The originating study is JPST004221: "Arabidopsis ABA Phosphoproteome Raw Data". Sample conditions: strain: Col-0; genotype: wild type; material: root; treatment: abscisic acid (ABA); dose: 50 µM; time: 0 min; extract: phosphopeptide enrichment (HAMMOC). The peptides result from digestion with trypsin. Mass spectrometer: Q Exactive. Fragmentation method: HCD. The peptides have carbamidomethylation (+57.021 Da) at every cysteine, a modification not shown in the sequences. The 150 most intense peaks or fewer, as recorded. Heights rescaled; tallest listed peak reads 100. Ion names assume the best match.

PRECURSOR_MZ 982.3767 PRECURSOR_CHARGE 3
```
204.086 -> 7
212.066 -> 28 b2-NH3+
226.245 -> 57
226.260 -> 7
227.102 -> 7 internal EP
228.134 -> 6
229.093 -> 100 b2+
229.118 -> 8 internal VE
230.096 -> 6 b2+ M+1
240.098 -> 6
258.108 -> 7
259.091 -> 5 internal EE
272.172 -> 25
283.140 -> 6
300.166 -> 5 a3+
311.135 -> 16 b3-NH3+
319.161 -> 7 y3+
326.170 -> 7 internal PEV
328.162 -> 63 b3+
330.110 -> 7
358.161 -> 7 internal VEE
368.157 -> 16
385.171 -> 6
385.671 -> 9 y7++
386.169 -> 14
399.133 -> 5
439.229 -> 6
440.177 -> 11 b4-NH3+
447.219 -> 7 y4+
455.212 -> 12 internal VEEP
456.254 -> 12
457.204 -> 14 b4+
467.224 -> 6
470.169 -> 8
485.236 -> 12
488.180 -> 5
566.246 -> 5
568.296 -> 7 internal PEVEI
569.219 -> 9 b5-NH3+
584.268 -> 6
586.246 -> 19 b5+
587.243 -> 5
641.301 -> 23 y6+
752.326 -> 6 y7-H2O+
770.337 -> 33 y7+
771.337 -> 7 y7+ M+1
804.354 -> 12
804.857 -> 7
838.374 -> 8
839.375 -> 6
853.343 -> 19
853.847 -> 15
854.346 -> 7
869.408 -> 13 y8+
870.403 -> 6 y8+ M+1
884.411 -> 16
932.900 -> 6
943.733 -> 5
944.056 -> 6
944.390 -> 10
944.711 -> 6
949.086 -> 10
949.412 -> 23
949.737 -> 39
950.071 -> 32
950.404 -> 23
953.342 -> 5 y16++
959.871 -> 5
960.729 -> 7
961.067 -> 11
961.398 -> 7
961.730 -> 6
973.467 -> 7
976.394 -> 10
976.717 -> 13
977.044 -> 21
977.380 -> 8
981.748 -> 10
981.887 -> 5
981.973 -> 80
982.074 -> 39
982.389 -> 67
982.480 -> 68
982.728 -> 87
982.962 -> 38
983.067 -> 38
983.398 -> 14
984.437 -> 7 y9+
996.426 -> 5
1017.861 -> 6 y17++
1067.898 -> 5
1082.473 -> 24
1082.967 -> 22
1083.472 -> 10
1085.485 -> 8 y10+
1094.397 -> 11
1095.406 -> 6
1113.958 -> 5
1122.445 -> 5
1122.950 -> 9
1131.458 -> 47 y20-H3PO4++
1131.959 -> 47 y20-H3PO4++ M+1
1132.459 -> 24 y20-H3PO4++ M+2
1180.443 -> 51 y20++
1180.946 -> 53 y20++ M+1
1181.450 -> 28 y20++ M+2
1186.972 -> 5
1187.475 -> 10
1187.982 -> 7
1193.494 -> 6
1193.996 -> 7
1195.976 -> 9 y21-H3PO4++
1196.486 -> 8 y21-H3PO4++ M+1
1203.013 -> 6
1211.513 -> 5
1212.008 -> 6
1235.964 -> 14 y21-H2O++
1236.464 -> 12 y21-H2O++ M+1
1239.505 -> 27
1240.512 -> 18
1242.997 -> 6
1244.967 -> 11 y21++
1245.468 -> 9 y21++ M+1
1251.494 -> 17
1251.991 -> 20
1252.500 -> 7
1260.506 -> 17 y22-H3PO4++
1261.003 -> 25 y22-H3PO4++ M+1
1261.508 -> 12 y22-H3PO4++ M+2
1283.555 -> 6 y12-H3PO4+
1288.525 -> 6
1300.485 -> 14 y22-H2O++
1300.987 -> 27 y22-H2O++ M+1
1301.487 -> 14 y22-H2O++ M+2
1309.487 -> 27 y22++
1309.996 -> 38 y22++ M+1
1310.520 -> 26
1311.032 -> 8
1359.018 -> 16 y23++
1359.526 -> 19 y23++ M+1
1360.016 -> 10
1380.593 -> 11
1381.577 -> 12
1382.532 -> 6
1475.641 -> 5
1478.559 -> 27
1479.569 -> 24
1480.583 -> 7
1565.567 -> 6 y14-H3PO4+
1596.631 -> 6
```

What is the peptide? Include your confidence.
NNVEEPEVEIES[Phospho]DS[Phospho]ETDVEGHQGDK
Chance of being right: 95%
Lower-ranked matches: none in contention